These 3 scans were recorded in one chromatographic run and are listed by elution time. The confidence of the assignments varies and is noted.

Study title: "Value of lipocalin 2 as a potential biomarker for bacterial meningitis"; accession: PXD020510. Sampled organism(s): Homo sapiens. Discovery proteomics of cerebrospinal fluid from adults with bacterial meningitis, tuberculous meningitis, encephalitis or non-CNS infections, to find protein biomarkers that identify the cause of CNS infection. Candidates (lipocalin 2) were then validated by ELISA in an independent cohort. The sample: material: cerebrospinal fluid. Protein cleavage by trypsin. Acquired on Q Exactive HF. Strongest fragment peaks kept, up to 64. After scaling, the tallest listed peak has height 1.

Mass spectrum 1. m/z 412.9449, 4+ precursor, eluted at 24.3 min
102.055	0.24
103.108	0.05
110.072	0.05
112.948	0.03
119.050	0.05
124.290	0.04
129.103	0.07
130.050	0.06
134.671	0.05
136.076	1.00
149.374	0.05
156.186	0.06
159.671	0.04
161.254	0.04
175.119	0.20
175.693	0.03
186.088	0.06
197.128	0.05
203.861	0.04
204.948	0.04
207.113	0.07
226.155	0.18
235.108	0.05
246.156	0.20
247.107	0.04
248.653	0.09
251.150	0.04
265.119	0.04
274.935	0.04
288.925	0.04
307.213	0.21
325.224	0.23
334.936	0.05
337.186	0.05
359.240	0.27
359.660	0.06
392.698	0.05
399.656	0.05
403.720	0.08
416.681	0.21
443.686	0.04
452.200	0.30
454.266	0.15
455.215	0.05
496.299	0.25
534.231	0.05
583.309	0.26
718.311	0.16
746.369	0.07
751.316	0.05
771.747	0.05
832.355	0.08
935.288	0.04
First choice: KPVEEYANC[+119.0041]HLAR
Conf.: possible
Other candidates: none
Ion assignments: immonium E (102.055) | immonium H (110.072) | immonium Y (136.076) | y1 (175.119) | int AN (186.088) | int PV (197.128) | int YA-CO (207.113) | b2 (226.155) | int YA (235.108) | y2 (246.156) | y4^2 (248.653) | int HL (251.150) | b3-H2O (307.213) | b3 (325.224) | y3 (359.240) | y5^2 (359.660) | y6^2 (416.681) | y7-NH3^2 (443.686) | y7^2 (452.200) | b4 (454.266) | int PVEE (455.215) | y4 (496.299) | b5 (583.309) | y5 (718.311) | b6 (746.369) | y6 (832.355)

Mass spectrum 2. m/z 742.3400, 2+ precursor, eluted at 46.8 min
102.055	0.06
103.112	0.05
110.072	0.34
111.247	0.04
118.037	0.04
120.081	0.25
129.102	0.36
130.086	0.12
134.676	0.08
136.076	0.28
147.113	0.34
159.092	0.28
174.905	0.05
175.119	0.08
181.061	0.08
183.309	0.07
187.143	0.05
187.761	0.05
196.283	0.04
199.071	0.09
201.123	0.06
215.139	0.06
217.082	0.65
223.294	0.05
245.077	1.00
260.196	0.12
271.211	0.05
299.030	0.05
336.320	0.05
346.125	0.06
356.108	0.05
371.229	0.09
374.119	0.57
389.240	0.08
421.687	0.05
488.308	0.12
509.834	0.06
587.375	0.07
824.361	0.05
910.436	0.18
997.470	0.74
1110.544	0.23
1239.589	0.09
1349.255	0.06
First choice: DEELSC[+119.0041]TVVELK
Conf.: possible
Other candidates: none
Ion assignments: immonium E (102.055) | y1-H2O (129.102) | y1-NH3 (130.086) | y1 (147.113) | int LS (201.123) | a2 (217.082) | b2 (245.077) | y2 (260.196) | a3 (346.125) | b3-H2O (356.108) | y3-H2O (371.229) | b3 (374.119) | y3 (389.240) | y4 (488.308) | y5 (587.375) | y7 (910.436) | y8 (997.470) | y9 (1110.544) | y10 (1239.589)

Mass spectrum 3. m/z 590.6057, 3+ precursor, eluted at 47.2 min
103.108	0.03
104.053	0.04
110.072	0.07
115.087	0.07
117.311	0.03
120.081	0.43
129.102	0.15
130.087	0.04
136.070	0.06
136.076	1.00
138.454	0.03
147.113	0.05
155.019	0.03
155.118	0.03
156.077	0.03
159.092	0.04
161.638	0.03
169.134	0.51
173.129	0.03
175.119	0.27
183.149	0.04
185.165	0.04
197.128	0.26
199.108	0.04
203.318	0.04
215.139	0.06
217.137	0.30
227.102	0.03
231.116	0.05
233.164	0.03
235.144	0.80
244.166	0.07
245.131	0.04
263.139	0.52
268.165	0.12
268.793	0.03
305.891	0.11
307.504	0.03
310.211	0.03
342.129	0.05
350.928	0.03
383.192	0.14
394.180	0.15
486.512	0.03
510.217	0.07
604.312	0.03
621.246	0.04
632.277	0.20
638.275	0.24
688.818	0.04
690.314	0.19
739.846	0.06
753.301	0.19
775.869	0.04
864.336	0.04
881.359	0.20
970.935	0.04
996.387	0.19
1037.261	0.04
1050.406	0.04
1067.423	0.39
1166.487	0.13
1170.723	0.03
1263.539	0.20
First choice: YVMLPVADQDQC[+119.0041]IR
Conf.: possible
Other candidates: none
Ion assignments: immonium M (104.053) | immonium Y (136.076) | int PV-CO (169.134) | y1 (175.119) | int PV (197.128) | int VM (231.116) | a2 (235.144) | b2-H2O (245.131) | b2 (263.139) | int PVA (268.165) | int LPV (310.211) | int PVAD (383.192) | b3 (394.180) | y3 (510.217) | b5 (604.312) | y4-NH3 (621.246) | y10^2 (632.277) | y4 (638.275) | y11^2 (688.818) | y5 (753.301) | y6-NH3 (864.336) | y6 (881.359) | y7 (996.387) | y8-NH3 (1050.406) | y8 (1067.423) | y9 (1166.487) | y10 (1263.539)